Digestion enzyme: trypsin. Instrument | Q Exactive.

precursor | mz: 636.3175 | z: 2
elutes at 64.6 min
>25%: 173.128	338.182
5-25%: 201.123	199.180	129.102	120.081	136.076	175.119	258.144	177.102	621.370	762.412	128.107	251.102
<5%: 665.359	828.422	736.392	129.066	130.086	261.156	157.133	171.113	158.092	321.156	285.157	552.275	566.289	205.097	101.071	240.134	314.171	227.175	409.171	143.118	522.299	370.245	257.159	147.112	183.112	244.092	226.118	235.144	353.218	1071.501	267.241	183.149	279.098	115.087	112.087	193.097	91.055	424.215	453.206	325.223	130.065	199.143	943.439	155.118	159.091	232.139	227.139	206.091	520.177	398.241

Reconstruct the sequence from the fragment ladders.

The precursor ion (m/z 636.3175, charge 2+) has a neutral mass of 1270.620 Da.

The y ions, taken from the C-terminus, build up from water plus a proton (19.018):
y1 175.119: +156.101 = R
y2 338.182: +163.063 = Y
y3 453.206: +115.024 = D
y4 566.289: +113.083 = L/I
y5 665.359: +99.070 = V
y6 828.422: +163.063 = Y
y7 943.439: +115.017 = D
y(n) 1071.501: +128.062 = possibly Q, or A + G
Difference between MH+ and the last y ion: 200.13 = possibly L/I + S, or T + V

Start at 1.007 (a proton) and follow the b series from the N-terminus:
b2 201.123: +200.116 = possibly L/I + S, or T + V
b3 258.144: +57.021 = G

Joining the ladders at b 258.144 and y 943.439: 71.05 = A

These singly charged ions give only part of the sequence: [200.116 Da]GADYVLDYR. Leu and Ile weigh the same, so both are written L.

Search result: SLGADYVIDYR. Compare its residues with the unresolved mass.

SL accounts for the 200.116 gap (calc. 200.116).
Its calculated mass is 1270.619 Da, and the precursor gives 1270.620.

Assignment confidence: 0.99
Peak assignments: y1 = 175.119; y2 = 338.182; y3 = 453.206; y4 = 566.289; y5 = 665.359; y6 = 828.422; y7 = 943.439; y9 = 1071.501; b2 = 201.123; b3 = 258.144; y1-NH3 = 158.092; y2-NH3 = 321.156; b2-H2O = 183.112; b3-H2O = 240.134; a2 = 173.128; int GA-CO = 101.071; int GA = 129.066; int LG-CO = 143.118; int LG = 171.113; int GAD = 244.092; int DY-CO = 251.102; int DY = 279.098; R-NH3 immonium = 112.087; Y immonium = 136.076
Apparently also in the isolation window: IIGGGLPIGAYGGK, 2+, precursor 636.87. Ions: y1 = 147.112; b2 = 227.175; y3 = 261.156; b5 = 398.241; y4 = 424.215; y6 = 552.275; y8 = 762.412